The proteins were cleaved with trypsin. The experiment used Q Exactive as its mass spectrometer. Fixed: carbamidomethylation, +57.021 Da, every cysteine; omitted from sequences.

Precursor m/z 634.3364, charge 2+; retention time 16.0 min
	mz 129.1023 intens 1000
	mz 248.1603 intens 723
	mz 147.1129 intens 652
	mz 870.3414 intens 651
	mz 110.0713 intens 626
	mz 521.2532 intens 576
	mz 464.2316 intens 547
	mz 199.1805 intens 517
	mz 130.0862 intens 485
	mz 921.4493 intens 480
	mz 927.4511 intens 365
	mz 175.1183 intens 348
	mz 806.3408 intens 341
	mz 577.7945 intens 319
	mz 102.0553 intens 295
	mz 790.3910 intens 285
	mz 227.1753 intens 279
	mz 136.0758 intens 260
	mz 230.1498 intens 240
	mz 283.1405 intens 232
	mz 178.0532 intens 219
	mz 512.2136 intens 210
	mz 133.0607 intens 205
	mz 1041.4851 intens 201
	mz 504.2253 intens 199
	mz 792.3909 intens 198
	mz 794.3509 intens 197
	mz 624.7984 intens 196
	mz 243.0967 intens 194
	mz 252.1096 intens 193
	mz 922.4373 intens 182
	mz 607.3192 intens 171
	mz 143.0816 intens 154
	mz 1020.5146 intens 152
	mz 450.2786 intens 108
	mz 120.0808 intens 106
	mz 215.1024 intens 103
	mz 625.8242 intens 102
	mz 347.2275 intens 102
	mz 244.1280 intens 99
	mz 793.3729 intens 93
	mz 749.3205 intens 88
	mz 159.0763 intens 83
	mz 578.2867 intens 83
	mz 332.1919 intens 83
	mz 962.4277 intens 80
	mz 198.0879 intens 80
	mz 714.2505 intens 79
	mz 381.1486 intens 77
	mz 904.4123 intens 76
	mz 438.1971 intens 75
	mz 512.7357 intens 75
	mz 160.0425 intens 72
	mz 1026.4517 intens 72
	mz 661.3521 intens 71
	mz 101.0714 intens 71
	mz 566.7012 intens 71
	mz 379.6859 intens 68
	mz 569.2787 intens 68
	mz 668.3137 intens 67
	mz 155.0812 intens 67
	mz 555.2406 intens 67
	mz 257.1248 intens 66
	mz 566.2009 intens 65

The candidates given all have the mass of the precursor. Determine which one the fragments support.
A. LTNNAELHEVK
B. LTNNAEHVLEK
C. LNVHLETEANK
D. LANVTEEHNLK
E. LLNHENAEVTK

E
Matched ions (b and y): 2 for A, 2 for B, 3 for C, 2 for D and 15 for E.

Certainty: very strong, 99%
Marked peaks: [(102.0553, "immonium E"), (110.0713, "immonium H"), (129.1023, "y1-H2O"), (130.0862, "y1-NH3"), (147.1129, "y1"), (199.1805, "a2"), (227.1753, "b2"), (230.1498, "y2-H2O"), (248.1603, "y2"), (252.1096, "internal NH"), (347.2275, "y3"), (381.1486, "internal NHE"), (464.2316, "y8²⁺"), (512.7357, "y9-NH3²⁺"), (521.2532, "y9²⁺"), (569.2787, "y10-NH3²⁺"), (577.7945, "y10²⁺"), (607.3192, "b5"), (625.8242, "precursor-NH3²⁺"), (661.3521, "y6"), (790.3910, "y7"), (792.3909, "b7"), (904.4123, "b8-NH3"), (921.4493, "b8"), (927.4511, "y8"), (1020.5146, "b9"), (1041.4851, "y9")]